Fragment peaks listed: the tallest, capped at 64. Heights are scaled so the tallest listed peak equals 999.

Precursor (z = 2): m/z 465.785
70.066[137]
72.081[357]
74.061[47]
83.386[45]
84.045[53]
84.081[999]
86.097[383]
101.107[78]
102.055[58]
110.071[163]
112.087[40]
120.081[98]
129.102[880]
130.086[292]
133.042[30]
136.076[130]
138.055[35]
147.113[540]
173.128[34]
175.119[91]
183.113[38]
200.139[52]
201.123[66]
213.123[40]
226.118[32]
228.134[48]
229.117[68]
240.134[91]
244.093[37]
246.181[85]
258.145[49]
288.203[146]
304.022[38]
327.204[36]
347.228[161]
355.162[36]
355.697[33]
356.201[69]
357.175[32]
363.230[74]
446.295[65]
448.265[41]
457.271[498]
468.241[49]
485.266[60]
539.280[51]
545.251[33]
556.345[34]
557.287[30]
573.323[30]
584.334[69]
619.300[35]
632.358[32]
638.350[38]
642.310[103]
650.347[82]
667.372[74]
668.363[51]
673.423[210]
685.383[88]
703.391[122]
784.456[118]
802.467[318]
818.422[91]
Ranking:
* KENLVTVK, probability 99%
PTMs: none
Elemental formula: C41H75N11O13
Intensity explained: 76%
Backbone bonds with an ion: 6 of 7
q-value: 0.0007
Source protein: Inosine-5'-monophosphate dehydrogenase (guaB, A0A9E4TU21)
Position in protein: 154-161
Measured neutral mass: 929.555 Da
Order not fixed by the main ion series: N3-L4
Interpreted peaks:
* 84.081 = K-NH3 immonium
* 129.102 = y1-H2O
* 147.113 = y1
* 457.271 = precursor-NH3++
* 86.097 = L/I immonium
* 72.081 = V immonium
* 802.467 = y7
* 130.086 = y1-NH3
* 673.423 = y6
* 347.228 = y3
* 784.456 = b7
* 240.134 = b2-H2O
* 685.383 = b6
* 246.181 = y2
* 101.107 = a1
* 667.372 = b6-H2O
* 584.334 = b5
* 201.123 = internal VT
* 446.295 = y4
* 485.266 = b4
* 102.055 = E immonium
* 84.045 = E-H2O immonium
* 200.139 = internal NL-CO
* 668.363 = b6-NH3
* 258.145 = b2
* 468.241 = b4-NH3
* 228.134 = internal NL
* 74.061 = T immonium
* 183.113 = internal VT-H2O
* 244.093 = internal EN
* 355.162 = b3-NH3
* 327.204 = internal NLV
* 173.128 = internal VT-CO
* 556.345 = a5
* 357.175 = internal ENL

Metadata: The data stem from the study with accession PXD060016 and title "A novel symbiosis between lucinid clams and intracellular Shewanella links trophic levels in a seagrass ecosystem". The sample: organism: Loripes orbiculatus with symbionts (Candidatus Thiodiazotropha taylori, Shewanella sp.); material: gill tissue; setting: intertidal seagrass sediment. The peptides come from proteins digested with trypsin. Instrument: Q Exactive HF, HCD.